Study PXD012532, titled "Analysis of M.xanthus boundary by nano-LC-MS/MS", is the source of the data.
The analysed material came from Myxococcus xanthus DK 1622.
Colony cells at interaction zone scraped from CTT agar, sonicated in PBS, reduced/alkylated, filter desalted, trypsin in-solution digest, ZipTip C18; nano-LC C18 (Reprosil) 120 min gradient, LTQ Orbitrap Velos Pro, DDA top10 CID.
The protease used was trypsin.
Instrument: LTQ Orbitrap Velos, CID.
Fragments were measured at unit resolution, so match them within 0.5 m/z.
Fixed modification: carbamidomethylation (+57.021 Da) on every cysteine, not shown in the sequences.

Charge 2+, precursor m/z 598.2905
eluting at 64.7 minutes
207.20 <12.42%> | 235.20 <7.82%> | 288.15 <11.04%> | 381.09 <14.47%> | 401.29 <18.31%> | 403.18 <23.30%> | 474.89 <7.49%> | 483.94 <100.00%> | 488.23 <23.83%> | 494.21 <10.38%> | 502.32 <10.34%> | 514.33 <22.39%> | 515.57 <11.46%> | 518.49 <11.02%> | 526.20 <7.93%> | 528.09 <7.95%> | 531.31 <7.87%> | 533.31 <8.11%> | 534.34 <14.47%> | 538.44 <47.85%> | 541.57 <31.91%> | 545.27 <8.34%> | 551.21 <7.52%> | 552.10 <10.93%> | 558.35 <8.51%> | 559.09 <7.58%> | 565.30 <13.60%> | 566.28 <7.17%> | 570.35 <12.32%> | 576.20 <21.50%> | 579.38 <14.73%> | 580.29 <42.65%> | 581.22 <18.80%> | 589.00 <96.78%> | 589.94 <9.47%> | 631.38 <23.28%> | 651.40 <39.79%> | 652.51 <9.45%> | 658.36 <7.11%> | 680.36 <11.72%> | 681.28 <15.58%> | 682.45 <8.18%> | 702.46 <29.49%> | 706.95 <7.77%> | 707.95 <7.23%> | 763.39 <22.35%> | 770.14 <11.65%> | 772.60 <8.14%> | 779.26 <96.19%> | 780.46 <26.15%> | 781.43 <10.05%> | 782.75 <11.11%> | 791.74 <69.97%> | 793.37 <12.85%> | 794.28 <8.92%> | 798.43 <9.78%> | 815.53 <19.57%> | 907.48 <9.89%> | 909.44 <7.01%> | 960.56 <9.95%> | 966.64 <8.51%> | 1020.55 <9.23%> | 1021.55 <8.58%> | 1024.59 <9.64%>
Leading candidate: GYCLAEVEVR
How sure: very strong, 99%
PTMs: only the fixed ones
Elemental formula: C51H82N14O17S
Theoretical neutral mass: 1194.5703 Da
Precursor error: -3.2 ppm
Matched intensity: 22%
Bond coverage: 5 of 9
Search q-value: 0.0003
Neutral mass: 1194.566 Da
Order not fixed by the main ion series: G1-C3, E8-R10
Matched peaks: y3 403.18; y4 502.32; y5 631.38; y6 702.46; y7 815.53; b3 381.09; b4 494.21; b5 565.30; b7 793.37; y7-NH3 798.43; p-H2O++ 589.00